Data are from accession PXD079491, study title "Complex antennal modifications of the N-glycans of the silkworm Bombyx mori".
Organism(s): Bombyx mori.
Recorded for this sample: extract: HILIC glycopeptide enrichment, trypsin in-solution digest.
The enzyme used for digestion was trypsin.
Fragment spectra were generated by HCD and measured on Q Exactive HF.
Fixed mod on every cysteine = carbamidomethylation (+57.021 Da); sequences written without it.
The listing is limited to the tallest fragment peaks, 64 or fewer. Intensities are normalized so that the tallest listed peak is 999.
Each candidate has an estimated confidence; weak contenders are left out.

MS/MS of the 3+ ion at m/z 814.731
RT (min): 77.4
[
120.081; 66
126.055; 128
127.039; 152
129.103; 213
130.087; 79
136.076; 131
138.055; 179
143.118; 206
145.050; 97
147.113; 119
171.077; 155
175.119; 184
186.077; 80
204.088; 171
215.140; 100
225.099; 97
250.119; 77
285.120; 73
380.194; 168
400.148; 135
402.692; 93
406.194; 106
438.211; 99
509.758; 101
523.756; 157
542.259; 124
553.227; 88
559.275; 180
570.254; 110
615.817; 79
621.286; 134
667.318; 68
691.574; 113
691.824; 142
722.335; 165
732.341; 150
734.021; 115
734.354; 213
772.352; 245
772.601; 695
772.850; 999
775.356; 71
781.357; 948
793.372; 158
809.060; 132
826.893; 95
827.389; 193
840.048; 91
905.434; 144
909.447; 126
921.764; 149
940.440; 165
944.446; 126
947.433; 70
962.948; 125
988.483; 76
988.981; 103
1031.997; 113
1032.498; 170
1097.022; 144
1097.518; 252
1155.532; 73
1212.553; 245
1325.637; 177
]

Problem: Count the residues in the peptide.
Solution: The peptide has 24 residues.

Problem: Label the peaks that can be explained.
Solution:
ion	m/z
y1+	147.113
y4+	406.194
y6+	621.286
y7+	722.335
y8+	793.372
y9+	940.440
y11+	1155.532
y12+	1212.553
y13+	1325.637
y20++	988.483
y21++	1031.997
y22+++	734.021
b3+	380.194
b9+	909.447
b10++	523.756
b11++	559.275
b12++	615.817
y1-H2O+	129.103
y1-NH3+	130.087
y8-H2O+	775.356
a2+	215.140
precursor-NH3+++	809.060
immonium F	120.081
y22+++ M+1	734.354
y20++ M+1	988.981
y21++ M+1	1032.498

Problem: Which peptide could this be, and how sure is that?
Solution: LEHSGLGTNHALGSQFATSQGSDK, 99%